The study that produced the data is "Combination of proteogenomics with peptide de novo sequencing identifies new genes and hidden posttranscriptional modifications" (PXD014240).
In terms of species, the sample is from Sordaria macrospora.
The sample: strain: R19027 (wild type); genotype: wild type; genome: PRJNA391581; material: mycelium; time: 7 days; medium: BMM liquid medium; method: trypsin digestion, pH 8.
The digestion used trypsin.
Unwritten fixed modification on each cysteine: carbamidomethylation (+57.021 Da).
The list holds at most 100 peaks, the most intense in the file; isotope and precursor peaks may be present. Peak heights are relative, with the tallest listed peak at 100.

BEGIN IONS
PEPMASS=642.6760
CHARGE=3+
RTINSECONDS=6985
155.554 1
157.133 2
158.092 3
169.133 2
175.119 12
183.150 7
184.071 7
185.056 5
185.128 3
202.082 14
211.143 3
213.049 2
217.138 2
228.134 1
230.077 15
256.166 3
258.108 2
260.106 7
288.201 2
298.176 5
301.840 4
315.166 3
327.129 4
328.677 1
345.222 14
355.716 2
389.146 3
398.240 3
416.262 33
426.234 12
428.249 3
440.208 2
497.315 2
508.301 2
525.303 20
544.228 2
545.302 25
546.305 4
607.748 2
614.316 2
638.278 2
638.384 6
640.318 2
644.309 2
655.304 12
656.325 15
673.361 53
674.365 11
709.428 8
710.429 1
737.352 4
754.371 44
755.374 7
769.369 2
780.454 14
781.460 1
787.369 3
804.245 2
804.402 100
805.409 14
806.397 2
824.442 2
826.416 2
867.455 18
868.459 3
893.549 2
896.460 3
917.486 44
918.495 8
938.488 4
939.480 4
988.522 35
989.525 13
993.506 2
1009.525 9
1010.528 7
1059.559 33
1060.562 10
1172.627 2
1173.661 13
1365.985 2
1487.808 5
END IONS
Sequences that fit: {"NDPLSGAVIAAIMQEAGLR": "99%"}
Theoretical neutral mass: 1925.0040 Da
Precursor error: +1.1 ppm
Bonds covered: 15 of 18
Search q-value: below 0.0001
From protein: 26S proteasome regulatory subunit 6B homolog (SMACR_03700, A0A8S9A389)
Location: 368-386
Observed mass: 1925.006 Da
Ion assignments: 157.133 = internal IA-CO, 158.092 = y1-NH3, 175.119 = y1, 183.150 = internal PL-CO, 185.128 = internal IA, 202.082 = a2, 211.143 = internal PL, 213.049 = b2-NH3, 228.134 = internal GAV, 230.077 = b2, 256.166 = internal IAA, 258.108 = internal QE, 260.106 = internal MQ, 288.201 = y2, 298.176 = internal PLS, 315.166 = internal SGAV, 327.129 = b3, 345.222 = y3, 389.146 = internal MQE, 416.262 = y4, 426.234 = internal PLSGA, 440.208 = b4, 525.303 = internal PLSGAV, 545.302 = y5, 546.305 = y5 isotope, 638.278 = b7-NH3, 655.304 = b7, 673.361 = y6, 674.365 = y6 isotope, 754.371 = b8, 755.374 = b8 isotope, 787.369 = y7-NH3, 804.402 = y7, 805.409 = y7 isotope, 867.455 = b9, 868.459 = b9 isotope, 917.486 = y8, 918.495 = y8 isotope, 938.488 = b10, 988.522 = y9, 989.525 = y9 isotope, 1009.525 = b11, 1010.528 = b11 isotope, 1059.559 = y10, 1060.562 = y10 isotope